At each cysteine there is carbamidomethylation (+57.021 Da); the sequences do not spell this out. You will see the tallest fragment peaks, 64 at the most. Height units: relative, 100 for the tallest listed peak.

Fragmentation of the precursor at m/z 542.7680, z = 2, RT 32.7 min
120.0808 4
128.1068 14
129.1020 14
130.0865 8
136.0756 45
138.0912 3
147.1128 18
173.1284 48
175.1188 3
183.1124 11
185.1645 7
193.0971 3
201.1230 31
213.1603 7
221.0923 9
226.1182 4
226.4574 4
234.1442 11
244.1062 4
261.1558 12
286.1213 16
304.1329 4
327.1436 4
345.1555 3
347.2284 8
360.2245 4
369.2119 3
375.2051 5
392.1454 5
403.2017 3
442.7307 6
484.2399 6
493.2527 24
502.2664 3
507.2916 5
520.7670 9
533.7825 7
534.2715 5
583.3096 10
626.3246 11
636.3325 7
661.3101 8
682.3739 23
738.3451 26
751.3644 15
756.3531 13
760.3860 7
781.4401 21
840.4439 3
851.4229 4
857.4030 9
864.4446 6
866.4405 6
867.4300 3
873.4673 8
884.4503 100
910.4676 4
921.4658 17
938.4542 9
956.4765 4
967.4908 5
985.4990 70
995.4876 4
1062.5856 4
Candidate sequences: {"YGIDEFVNK": 0.99}
Calculated monoisotopic mass: 1083.5237 Da
Explained intensity: 22%
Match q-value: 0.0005
Neutral mass: 1083.521 Da
Stretches of unproven order: none
Peak annotations: 147.1128 = y1+ | 261.1558 = y2+ | 360.2245 = y3+ | 507.2916 = y4+ | 636.3325 = y5+ | 751.3644 = y6+ | 864.4446 = y7+ | 921.4658 = y8+ | 221.0923 = b2+ | 129.1020 = y1-H2O+ | 130.0865 = y1-NH3+ | 193.0971 = a2+ | 120.0808 = Imm-F | 136.0756 = Imm-Y

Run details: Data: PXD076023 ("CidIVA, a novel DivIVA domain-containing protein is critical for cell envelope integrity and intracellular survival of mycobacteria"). Sample details: organism: Mycobacterium smegmatis; material: cell lysate immunoprecipitate; treatment: anti-FLAG pull-down; time: 12 h growth. Cleavage enzyme: trypsin. Fragmentation by HCD; spectra measured on orbitrap.